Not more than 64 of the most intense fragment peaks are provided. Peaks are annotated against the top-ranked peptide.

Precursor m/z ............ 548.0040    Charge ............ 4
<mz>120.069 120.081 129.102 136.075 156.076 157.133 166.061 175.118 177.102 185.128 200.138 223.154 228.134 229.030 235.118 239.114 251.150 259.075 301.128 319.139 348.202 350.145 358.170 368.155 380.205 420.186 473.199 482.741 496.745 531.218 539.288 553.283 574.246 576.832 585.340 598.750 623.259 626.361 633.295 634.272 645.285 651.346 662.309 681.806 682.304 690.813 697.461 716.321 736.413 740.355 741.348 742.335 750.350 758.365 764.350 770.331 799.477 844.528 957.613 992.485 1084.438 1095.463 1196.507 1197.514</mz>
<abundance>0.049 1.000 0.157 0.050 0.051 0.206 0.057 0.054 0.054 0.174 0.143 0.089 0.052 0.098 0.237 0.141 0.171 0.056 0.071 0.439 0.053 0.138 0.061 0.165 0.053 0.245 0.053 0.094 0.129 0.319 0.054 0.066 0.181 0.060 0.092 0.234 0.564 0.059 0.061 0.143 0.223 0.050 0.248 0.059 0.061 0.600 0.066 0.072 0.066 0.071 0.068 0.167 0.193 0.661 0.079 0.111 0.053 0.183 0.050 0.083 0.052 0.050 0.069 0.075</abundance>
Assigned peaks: y2 at 319.139; y3 at 420.186; y5 at 662.309; y8 at 1084.438; y9 at 1197.514; y11^2 at 716.321; b2 at 185.128; b7 at 758.365; b9 at 992.485; b9^2 at 496.745; b10^2 at 553.283; b11^2 at 633.295; b12^2 at 690.813; b13^2 at 764.350; y2-H2O at 301.128; y4-H2O at 531.218; b7-H2O at 740.355; b7-NH3 at 741.348; b12-H2O^2 at 681.806; b12-NH3^2 at 682.304; a2 at 157.133; internal HL-CO at 223.154; internal PH at 235.118; internal TH at 239.114; internal HL at 251.150; internal PHL at 348.202; internal DPH at 350.145; internal DKN at 358.170; internal ETH at 368.155; internal DKND at 473.199; internal PHLC[+57.0215]D at 623.259; internal PHLC[+57.0215]DF at 770.331; imm. F at 120.081; imm. Y at 136.075
Possible identities:
  LATDKNDPHLC[+57.0215]DFIETHY (0.99)
Matched intensity: 70%
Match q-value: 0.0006
Protein: Ferritin heavy chain (FTH1, P02794)
Organism: Homo sapiens
Measured neutral mass: 2187.987 Da
Peptide ends: one end was not made by the enzyme
Stretches of unproven order: L1-A2, T3-D7, P8-H9, I14-E15, H17-Y18

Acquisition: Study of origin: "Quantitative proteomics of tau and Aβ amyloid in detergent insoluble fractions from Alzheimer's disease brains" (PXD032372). The sample analysed here came from Homo sapiens. Conditions of this sample: material: frontal cortex; clinical group: Alzheimer's disease. Enzymatic digestion was performed using trypsin. Spectra were acquired by HCD fragmentation; the instrument was Orbitrap Eclipse.